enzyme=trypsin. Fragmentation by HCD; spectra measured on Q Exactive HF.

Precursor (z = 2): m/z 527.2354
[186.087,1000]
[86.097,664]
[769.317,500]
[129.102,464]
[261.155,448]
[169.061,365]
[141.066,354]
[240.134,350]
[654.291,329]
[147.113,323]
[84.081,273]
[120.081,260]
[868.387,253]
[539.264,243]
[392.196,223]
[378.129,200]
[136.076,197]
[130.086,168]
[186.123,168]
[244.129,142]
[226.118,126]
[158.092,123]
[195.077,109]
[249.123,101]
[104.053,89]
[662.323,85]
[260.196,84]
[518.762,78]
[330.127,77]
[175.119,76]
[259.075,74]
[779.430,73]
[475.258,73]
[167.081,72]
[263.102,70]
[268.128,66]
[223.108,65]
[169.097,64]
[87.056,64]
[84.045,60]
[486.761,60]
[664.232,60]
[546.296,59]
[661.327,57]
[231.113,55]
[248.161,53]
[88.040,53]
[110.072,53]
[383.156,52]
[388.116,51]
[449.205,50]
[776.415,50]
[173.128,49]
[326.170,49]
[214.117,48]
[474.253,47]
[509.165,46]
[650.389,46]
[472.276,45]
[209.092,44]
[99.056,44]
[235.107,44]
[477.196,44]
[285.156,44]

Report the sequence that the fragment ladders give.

Precursor neutral mass is 1052.456 Da (m/z 527.2354, charge state 2+).

Reading from the C-terminal end, the y series starts at water plus a proton (19.018):
y1 147.113: +128.095 = K
y2 261.155: +114.042 = N
y3 392.196: +131.041 = M
y4 539.264: +147.068 = F
y5 654.291: +115.027 = D
y6 769.317: +115.026 = D
y7 868.387: +99.070 = V
From the last y ion to the whole peptide (MH+): 185.08 = a gap that fits A + N, or G + Q (order open)

Here is the b series, read from the N-terminus and starting from a proton (1.007):
b2 186.087: +185.080 = a gap that fits A + N, or G + Q (order open)
b3 285.156: +99.069 = V

So far the sequence reads [185.080]VDDFMNK, with masses in place of the unread parts.

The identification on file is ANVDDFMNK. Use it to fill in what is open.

AN weighs 185.080, for the gap of 185.080.
Total: 1052.460 Da calculated, 1052.456 Da from the precursor.

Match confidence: firm
Ion assignments: {"147.11": "y1+", "261.16": "y2+", "392.20": "y3+", "539.26": "y4+", "654.29": "y5+", "769.32": "y6+", "868.39": "y7+", "186.09": "b2+", "285.16": "b3+", "129.10": "y1-H2O+", "130.09": "y1-NH3+", "244.13": "y2-NH3+", "169.06": "b2-NH3+", "268.13": "b3-NH3+", "383.16": "b4-NH3+", "158.09": "a2+", "186.12": "internal NV-CO", "214.12": "internal NV", "235.11": "internal DF-CO", "263.10": "internal DF", "330.13": "internal VDD", "378.13": "internal DDF", "477.20": "internal VDDF", "84.08": "Imm-K-NH3", "87.06": "Imm-N", "88.04": "Imm-D", "104.05": "Imm-M", "120.08": "Imm-F"}